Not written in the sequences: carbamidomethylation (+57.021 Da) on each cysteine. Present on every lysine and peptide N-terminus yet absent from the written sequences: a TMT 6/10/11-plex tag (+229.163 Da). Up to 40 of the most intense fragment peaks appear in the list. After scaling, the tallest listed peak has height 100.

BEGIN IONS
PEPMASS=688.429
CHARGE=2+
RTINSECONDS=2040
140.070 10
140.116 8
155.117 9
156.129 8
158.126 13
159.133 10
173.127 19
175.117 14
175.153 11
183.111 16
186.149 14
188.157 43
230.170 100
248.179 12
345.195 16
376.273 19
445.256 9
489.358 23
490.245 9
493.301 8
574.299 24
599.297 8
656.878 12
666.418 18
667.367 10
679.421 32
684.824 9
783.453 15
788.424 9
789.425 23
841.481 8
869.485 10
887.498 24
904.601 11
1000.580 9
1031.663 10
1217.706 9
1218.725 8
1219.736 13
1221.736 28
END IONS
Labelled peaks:
376.27	y1 +K
489.36	y2 +L
1031.66	y7
345.20	b1 +D
574.30	b3 +QT
788.42	b5 +LT
887.50	b6 +V
1000.58	b7 +L
869.49	b6-H2O
445.26	a2
679.42	parent-H2O(2+)
230.17	cleaved tag
Call: DQTLTVLK - very strong
Modified residues: only the fixed ones; Elemental formula: C56[13C]8H112N12[15N]2O18; Bonds covered: 5 of 7

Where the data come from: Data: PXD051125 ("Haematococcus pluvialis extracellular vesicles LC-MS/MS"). The sample: organism: Haematococcus pluvialis; material: extracellular vesicles from culture medium; treatment: high light (350 µmol/m2/s) and sodium acetate (45 mM) stress; extract: exosome protein extraction kit, tryptic peptides; method: TMT labelling, HPLC fractionation, LC-MS/MS. enzyme=trypsin.